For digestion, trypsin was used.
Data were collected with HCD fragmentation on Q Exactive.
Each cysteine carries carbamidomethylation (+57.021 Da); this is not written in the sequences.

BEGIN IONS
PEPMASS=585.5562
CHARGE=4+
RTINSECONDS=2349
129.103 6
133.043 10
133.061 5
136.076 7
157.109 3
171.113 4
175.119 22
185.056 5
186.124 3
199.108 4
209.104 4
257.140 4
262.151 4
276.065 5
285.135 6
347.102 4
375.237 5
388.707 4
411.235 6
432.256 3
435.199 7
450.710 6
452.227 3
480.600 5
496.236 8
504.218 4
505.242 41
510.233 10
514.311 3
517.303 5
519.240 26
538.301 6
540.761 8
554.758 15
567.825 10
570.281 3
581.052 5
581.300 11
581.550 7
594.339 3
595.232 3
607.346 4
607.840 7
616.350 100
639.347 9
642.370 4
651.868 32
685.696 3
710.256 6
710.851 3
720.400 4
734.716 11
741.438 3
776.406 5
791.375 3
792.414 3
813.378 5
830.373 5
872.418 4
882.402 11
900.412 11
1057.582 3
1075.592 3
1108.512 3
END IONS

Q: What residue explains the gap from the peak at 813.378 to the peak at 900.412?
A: Difference 87.034, in line with serine (S) (residue mass 87.032).

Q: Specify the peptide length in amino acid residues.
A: 19 residues long.

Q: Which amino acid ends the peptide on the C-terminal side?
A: Arginine, R.

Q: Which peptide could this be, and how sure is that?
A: HFREWGSHAPTFQVQSIRR (secure, 99%)

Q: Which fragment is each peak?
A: 175.119 -> y_1; 517.303 -> y_8^2; 567.825 -> y_9^2; 616.350 -> y_10^2; 411.235 -> y_10^3; 651.868 -> y_11^2; 720.400 -> y_12^2; 480.600 -> y_12^3; 685.696 -> y_17^3; 734.716 -> y_18^3; 285.135 -> b_2; 570.281 -> b_4; 813.378 -> b_6; 900.412 -> b_7; 450.710 -> b_7^2; 519.240 -> b_8^2; 1108.512 -> b_9; 554.758 -> b_9^2; 791.375 -> b_13^2; 157.109 -> y_1-H2O; 514.311 -> y_4-NH3; 642.370 -> y_5-NH3; 741.438 -> y_6-NH3; 607.346 -> y_10-H2O^2; 607.840 -> y_10-NH3^2; 882.402 -> b_7-H2O; 510.233 -> b_8-H2O^2; 257.140 -> a_2; 872.418 -> a_7; 581.052 -> precursor-H2O^4; 581.300 -> precursor-NH3^4; 171.113 -> internal-PT-CO; 199.108 -> internal-PT; 209.104 -> internal-HA; 581.550 -> precursor-NH3^4 13C

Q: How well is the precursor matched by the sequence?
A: The error is +5.3 ppm relative to the theoretical m/z of 585.5531.

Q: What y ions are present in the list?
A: y1, y8, y9, y10, y11, y12, y17 and y18.

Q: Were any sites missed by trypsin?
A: The sequence shows 2: after R3 and R18.